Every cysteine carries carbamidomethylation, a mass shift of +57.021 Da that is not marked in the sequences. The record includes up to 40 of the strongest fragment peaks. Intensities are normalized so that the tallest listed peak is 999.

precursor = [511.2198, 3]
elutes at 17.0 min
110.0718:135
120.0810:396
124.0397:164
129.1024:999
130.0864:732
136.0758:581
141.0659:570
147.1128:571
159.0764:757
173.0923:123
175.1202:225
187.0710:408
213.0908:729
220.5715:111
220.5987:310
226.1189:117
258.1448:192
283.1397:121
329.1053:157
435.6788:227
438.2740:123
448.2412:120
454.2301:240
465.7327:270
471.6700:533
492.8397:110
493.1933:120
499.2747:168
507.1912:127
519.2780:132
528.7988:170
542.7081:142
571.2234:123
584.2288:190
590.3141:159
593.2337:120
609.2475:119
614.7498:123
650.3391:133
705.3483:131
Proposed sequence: GETTTEAVDAATAEK with a calcium ion in place of two protons (+37.947 Da) (unlocalised) (confidence 0.40)
Precursor neutral mass: 1530.638 Da
Identified fragments:
- y1, 147.1128
- y4, 448.2412
- y5, 519.2780
- y6, 590.3141
- y7, 705.3483
- b2, 187.0710
- y1-H2O, 129.1024
- y1-NH3, 130.0864
- y2-H2O, 258.1448
- a2, 159.0764

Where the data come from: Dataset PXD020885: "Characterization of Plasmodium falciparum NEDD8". The sample derives from Saccharomyces cerevisiae. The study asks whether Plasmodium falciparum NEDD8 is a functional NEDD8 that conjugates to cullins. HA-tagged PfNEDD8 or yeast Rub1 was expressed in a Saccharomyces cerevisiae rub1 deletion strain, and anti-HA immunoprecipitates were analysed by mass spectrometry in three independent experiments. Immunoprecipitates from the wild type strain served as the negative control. Experimental condition: strain: BY4741; material: anti-HA immunoprecipitate of cell lysate; genotype: rub1 deletion expressing HA-tagged yeast Rub1; treatment: anti-HA immunoprecipitation; medium: YPD; extract: in-gel tryptic digest. For digestion, trypsin was used. The instrument was Q Exactive HF, and the fragmentation method was HCD.